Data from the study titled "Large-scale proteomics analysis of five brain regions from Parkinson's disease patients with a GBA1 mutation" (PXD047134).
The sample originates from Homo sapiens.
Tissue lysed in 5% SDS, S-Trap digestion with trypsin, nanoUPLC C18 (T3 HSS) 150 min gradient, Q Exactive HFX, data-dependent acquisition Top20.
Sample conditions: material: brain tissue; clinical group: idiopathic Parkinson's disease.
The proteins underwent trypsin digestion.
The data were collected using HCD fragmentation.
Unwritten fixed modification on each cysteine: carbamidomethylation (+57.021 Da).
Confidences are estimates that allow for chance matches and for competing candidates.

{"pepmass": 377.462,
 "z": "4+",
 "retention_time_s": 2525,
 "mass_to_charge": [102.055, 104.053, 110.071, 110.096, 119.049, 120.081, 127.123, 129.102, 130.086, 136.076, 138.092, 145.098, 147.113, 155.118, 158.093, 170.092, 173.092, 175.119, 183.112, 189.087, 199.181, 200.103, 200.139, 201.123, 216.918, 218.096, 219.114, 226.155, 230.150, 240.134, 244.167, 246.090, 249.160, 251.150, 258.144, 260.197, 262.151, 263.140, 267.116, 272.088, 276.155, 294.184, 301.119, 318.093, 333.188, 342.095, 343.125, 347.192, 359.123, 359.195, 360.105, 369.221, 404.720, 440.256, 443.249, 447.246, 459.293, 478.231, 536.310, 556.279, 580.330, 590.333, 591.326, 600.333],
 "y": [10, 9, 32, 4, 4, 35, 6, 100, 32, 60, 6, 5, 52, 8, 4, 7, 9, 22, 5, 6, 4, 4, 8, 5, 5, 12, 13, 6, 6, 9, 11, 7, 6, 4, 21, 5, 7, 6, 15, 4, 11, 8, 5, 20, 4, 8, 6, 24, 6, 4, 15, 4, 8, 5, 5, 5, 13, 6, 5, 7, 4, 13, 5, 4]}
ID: TKEGVVHGVAT[-18.0106]VAEK 70%; or TKEGVVHGVATVAE[-18.0106]K 10%; or another sequence or form 20%
The site of the modification is ambiguous.
Neutral mass: 1505.819 Da
Fragment assignments for the leading candidate: immonium E 102.055 | immonium H 110.071 | y1-H2O+ 129.102 | y1-NH3+ 130.086 | y1+ 147.113 | b2+ 230.150 | b5++ 258.144 | y2+ 276.155 | y3+ 347.192 | b3+ 359.195 | b8++ 404.720 | y9++ 447.246 | y6+ 600.333